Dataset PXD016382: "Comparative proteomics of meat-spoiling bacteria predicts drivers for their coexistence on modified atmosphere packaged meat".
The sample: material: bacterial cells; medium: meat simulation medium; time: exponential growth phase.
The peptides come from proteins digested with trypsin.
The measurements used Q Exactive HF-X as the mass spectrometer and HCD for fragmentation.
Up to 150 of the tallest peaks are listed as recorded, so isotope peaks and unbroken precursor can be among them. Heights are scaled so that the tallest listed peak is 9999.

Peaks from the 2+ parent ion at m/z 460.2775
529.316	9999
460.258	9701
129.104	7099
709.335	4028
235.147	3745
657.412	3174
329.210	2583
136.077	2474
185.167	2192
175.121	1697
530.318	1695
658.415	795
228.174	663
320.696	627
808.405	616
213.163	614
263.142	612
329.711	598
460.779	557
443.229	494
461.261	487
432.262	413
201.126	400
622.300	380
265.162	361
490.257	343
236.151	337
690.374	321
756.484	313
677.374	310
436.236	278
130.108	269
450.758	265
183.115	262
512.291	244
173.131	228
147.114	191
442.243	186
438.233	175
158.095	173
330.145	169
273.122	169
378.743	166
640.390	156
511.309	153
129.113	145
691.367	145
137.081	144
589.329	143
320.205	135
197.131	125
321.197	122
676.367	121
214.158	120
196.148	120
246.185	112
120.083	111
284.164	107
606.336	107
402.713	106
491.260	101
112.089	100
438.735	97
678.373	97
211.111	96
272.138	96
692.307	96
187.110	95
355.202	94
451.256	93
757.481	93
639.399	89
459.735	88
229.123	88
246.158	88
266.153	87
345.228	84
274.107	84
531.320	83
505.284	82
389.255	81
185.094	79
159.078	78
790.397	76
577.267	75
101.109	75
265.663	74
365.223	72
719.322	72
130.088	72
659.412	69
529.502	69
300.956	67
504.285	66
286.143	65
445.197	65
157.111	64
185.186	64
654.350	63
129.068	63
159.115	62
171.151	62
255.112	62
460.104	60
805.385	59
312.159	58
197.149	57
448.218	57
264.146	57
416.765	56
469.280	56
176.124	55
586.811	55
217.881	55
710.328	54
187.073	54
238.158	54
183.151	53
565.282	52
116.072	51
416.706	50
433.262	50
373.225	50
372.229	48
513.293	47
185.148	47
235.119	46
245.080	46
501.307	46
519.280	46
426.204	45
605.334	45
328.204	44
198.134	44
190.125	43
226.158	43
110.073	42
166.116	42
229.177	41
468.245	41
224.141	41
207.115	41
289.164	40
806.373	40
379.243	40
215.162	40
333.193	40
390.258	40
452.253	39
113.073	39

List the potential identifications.
YVKPSVAR
Probability correct: 99%
Runners-up: none

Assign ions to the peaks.
101.109 → K immonium
112.089 → R-NH3 immonium
136.077 → Y immonium
137.081 → Y immonium M+1
157.111 → y1-H2O
158.095 → y1-NH3
159.115 → int. SV-CO
175.121 → y1
176.124 → y1 M+1
185.094 → int. PS
187.110 → int. SV
226.158 → int. KP
228.174 → int. VK
229.177 → int. VK M+1
235.147 → a2
236.151 → a2 M+1
246.158 → y2
263.142 → b2
264.146 → b2 M+1
265.162 → y5²⁺
265.663 → y5²⁺ M+1
266.153 → int. PSV-H2O
284.164 → int. PSV
320.205 → y6-H2O²⁺
320.696 → y6-NH3²⁺
321.197 → y6-NH3²⁺ M+1
328.204 → y3-NH3
329.210 → y6²⁺
329.711 → y6²⁺ M+1
345.228 → y3
355.202 → int. PSVA
373.225 → b7²⁺
378.743 → y7²⁺
379.243 → y7²⁺ M+1
432.262 → y4
433.262 → y4 M+1
511.309 → y5-H2O
512.291 → y5-NH3
513.293 → y5-NH3 M+1
529.316 → y5
530.318 → y5 M+1
531.320 → y5 M+2
639.399 → y6-H2O
640.390 → y6-NH3
657.412 → y6
658.415 → y6 M+1
756.484 → y7
757.481 → y7 M+1

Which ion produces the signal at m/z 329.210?
At m/z 329.210 the ion is y6²⁺, which denotes the last 6 residues (KPSVAR), charge 2+.

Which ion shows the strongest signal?
It is y5 at m/z 529.316: the last 5 residues (PSVAR), charge 1+.

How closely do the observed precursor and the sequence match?
With a calculated m/z of 460.2716, the error comes to +12.8 ppm.

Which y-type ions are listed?
y1, y2, y3, y4, y5, y6 and y7.